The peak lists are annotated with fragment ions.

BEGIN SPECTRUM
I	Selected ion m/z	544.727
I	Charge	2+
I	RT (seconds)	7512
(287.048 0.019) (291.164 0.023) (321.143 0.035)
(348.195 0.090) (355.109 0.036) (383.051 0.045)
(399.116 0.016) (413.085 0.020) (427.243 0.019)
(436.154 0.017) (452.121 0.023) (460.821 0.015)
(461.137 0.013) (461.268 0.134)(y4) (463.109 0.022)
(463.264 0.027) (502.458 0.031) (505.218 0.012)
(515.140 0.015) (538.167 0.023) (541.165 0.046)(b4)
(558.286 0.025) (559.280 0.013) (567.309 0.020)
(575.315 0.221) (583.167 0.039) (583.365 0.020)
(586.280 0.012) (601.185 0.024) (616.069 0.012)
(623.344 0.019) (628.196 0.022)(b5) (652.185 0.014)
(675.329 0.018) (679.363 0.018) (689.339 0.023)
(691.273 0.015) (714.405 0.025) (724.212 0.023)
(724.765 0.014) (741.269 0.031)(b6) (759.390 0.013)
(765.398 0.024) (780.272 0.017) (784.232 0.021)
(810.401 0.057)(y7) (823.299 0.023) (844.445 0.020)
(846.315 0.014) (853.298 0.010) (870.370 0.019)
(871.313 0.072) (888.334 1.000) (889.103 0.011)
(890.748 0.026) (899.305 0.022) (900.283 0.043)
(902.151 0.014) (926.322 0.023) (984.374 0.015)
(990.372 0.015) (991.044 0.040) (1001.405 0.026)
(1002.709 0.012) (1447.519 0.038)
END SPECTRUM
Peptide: M[Oxidation]MMMSLNSK
Assignment confidence: very low, 30%
Not ruled out: MMM[Oxidation]MSLNSK - very low, 25%; MMMM[Oxidation]SLNSK - very low, 20%; MM[Oxidation]MMSLNSK - very low, 10%
Protein: POU domain, class 4, transcription factor 2 (POU4F2, Q12837) | Observed mass: 1087.439 Da

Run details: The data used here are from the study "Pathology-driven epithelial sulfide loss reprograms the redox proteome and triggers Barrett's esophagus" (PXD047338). Sample: Homo sapiens. Sample details: material: esophageal biopsy. enzyme=trypsin. Instrument | timsTOF Pro 2.